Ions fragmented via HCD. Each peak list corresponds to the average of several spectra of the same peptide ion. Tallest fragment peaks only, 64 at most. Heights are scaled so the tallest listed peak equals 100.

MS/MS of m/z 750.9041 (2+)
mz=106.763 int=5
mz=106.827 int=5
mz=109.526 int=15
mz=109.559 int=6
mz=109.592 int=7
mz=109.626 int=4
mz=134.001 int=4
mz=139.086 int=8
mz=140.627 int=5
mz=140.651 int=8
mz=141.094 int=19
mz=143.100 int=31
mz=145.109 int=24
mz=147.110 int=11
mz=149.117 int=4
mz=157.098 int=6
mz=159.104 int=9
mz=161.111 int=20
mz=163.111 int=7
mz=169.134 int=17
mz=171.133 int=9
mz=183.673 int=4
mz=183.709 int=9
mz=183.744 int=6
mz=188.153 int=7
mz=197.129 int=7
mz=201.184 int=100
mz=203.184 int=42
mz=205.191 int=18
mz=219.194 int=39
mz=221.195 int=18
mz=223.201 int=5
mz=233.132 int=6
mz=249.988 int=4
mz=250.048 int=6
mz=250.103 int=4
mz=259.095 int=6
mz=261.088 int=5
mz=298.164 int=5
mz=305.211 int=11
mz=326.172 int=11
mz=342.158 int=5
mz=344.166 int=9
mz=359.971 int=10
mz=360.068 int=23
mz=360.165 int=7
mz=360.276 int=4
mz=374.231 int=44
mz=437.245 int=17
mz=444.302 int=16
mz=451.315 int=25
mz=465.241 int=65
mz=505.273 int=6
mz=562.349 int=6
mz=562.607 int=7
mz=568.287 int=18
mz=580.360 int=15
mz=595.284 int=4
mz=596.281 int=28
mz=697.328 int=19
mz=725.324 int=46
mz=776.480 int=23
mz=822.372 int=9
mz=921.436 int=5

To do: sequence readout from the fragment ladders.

Precursor: m/z 750.9041; charge: 2+; neutral mass: 1499.794 Da.

y ions, from the C-terminus, starting at water plus a proton (19.018):
y1 451.315: +432.297 = K(+304.21)
y2 580.360: +129.045 = E
y4 776.480: +196.120 = maybe P + V; order not shown
From the final y ion to the whole peptide (MH+): 724.32 = a stretch that the mass alone does not identify

b series | from N-terminus | start H+ (1.007):
b(n) 465.241: +464.234 = maybe C + G, after taking off the terminal +304.21; order not shown
b(n) 596.281: +131.040 = M
b(n) 725.324: +129.043 = E
b(n) 822.372: +97.048 = P
b(n) 921.436: +99.064 = V
Subtract the last b ion from the whole peptide (MH+, less water): 561.35 = maybe E + K(+304.21); order not shown

Reading, N- to C-terminus: <gap 464.234>MEPVEK[iTRAQ8plex] (unresolved stretches are given as masses).

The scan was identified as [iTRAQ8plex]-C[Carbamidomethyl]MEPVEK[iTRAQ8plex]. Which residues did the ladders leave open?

Gap 464.234 -> [iTRAQ8plex]-C[Carbamidomethyl] (464.236)
Its calculated mass is 1499.794 Da, and the precursor gives 1499.794.

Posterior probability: 0.99
Fragment assignments: 465.241 b1; 725.324 b3; 596.281 b2; 451.315 y1; 776.480 y4; 697.328 a3; 568.287 a2; 437.245 a1; 580.360 y2; 326.172 internal EPV; 305.211 whole tag; 822.372 b4; 562.349 y2-H2O; 921.436 b5